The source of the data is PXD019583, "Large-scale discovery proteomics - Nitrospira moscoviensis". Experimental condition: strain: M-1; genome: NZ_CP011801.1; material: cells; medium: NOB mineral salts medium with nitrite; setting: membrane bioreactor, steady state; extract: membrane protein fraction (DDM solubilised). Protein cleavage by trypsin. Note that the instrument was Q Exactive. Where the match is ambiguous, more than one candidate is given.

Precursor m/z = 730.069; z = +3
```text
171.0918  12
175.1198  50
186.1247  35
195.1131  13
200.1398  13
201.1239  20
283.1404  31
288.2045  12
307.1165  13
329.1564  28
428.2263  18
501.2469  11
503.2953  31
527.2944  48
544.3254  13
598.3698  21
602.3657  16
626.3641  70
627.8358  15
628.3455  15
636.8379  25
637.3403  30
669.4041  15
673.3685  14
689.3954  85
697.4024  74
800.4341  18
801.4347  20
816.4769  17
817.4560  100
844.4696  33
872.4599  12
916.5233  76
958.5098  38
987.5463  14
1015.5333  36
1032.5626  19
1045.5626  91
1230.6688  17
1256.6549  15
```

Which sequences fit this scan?
RGDVVVAFNGKEVQSVSQLR (0.99)

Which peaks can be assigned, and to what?
ion	m/z
y1	175.1198
int GK	186.1247
y2	288.2045
b3	329.1564
b4	428.2263
y4	503.2953
b5	527.2944
a6	598.3698
y5	602.3657
b6	626.3641
b12-H2O++	627.8358
b12++	636.8379
b12++ iso1	637.3403
a7	669.4041
y6	689.3954
b7	697.4024
y7-NH3	800.4341
a8	816.4769
y7	817.4560
b8	844.4696
y8	916.5233
b9	958.5098
a10	987.5463
b10	1015.5333
y9	1045.5626
y11	1230.6688

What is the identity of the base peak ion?
The peak at m/z 817.4560 belongs to y7, i.e. the last 7 residues (QSVSQLR), charge 1+.

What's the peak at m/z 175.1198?
The signal at m/z 175.1198 is annotated y1: the last residue (R), charge 1+.

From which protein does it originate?
Putative periplasmic serine endoprotease DegP-like (htrA, A0A0K2GGK4), residues 333 to 352.

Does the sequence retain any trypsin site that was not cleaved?
It contains 2, located after R1 and K11.